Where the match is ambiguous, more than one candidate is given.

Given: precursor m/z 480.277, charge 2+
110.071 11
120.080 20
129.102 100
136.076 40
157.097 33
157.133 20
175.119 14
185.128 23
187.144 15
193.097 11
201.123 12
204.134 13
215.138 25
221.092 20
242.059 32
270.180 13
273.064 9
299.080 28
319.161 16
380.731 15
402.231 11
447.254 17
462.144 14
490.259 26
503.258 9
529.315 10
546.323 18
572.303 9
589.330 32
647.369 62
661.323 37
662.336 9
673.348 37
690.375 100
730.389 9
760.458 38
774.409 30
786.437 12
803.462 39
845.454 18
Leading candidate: GVITVK[+43.0058]DGK (90%)
Elemental formula: C41H74N12O14
Calculated monoisotopic mass: 958.5447 Da
Share of listed intensity explained: 49%
Cleavages seen: 6 of 8
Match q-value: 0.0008
Taxon: Homo sapiens
Order not fixed by the main ion series: G1-V2, G8-K9
Peak labels:
- a2, 129.102
- b2, 157.097
- internal-IT-CO, 187.144
- internal-TV, 201.123
- y2, 204.134
- internal-IT, 215.138
- b3, 270.180
- y3, 319.161
- y7^2+, 402.231
- y4, 490.259
- y5-NH3, 572.303
- y5, 589.330
- y6-NH3, 673.348
- y6, 690.375
- y7-NH3, 786.437
- y7, 803.462

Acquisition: Sample from Homo sapiens. Recorded for this sample: material: colon biopsy tissue; clinical group: severe ulcerative colitis; treatment: none (no infliximab history). Enzymatic digestion was performed using trypsin. Peptides were fragmented with HCD and the spectra were recorded on Orbitrap Exploris 480.